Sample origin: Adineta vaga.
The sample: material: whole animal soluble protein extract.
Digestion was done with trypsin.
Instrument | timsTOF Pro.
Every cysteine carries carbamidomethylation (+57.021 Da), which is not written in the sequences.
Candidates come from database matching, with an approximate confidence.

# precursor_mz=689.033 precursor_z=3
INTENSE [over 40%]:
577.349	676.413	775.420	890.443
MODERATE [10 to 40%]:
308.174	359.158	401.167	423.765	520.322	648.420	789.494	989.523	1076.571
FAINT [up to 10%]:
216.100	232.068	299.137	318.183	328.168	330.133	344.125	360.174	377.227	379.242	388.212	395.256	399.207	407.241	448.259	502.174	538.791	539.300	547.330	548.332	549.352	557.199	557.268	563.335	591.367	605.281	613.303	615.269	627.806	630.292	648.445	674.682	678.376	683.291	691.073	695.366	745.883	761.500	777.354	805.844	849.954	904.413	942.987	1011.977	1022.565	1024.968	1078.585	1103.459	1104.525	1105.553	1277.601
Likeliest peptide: VHAVIGVLGDDVDPMVAVMK - 99%
PTMs: none; Monoisotopic mass: 2064.0748 Da; Matched intensity: 72%; Measured neutral mass: 2064.077 Da; Order taken from the database: V1-A3, V18-K20
Fragment ions: 308.174 (b3), 328.168 (internal PMV), 344.125 (internal DPM), 377.227 (y3), 388.212 (y7²⁺), 395.256 (b8²⁺), 399.207 (internal PMVA), 401.167 (internal LGDD), 407.241 (b4), 423.765 (b9²⁺), 448.259 (y4), 520.322 (b5), 538.791 (b11²⁺), 547.330 (y5), 549.352 (a6), 577.349 (b6), 630.292 (y12-NH3²⁺), 648.420 (a7), 676.413 (b7), 678.376 (y6), 761.500 (a8), 775.420 (y7), 789.494 (b8), 890.443 (y8), 989.523 (y9), 1076.571 (b11), 1104.525 (y10)